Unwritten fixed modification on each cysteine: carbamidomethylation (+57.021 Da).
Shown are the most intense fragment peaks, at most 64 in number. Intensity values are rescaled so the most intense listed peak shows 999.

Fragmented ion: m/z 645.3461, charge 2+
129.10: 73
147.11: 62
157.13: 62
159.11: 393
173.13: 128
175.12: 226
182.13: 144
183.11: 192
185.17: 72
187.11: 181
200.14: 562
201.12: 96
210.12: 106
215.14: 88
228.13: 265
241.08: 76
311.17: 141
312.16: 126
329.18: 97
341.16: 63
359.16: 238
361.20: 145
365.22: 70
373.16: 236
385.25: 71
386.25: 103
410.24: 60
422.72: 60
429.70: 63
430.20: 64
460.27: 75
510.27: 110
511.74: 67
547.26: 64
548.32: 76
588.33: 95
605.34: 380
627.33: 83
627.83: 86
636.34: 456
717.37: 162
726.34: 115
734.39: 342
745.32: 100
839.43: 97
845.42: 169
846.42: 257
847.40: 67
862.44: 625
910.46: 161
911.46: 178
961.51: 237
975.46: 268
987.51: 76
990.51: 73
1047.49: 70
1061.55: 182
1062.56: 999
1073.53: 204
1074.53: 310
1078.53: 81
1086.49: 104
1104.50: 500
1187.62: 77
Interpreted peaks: {"175.12": "y1", "548.32": "y4", "605.34": "y5", "734.39": "y6", "862.44": "y7", "961.51": "y8", "1062.56": "y9", "228.13": "b2", "329.18": "b3", "839.43": "b8", "845.42": "y7-17", "422.72": "y7-18^2", "210.12": "b2-18", "311.17": "b3-18", "312.16": "b3-17", "410.24": "b4-18", "200.14": "a2", "636.34": "p-18^2", "173.13": "internal VT-28", "183.11": "internal VT-18", "201.12": "internal VT"}
First choice: QVTVQEGPLYR, confident, 99%
Modifications: none; Elemental formula: C57H92N16O18; Mass error: +0.1 ppm; Intensity explained: 49%; Bond coverage: 8 of 10; Species: Homo sapiens; Stretches of unproven order: Q1-V2, L9-Y10

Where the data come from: The sample originates from Homo sapiens. The sample: strain: HEK-293T; material: cells; genotype: Flag-CDK4 overexpression; treatment: anti-Flag immunoprecipitation; time: 48 h after transfection; extract: Flag M2-agarose pull-down, SDS-PAGE. Digest: trypsin. Spectra from Orbitrap Fusion Lumos, fragmentation method HCD.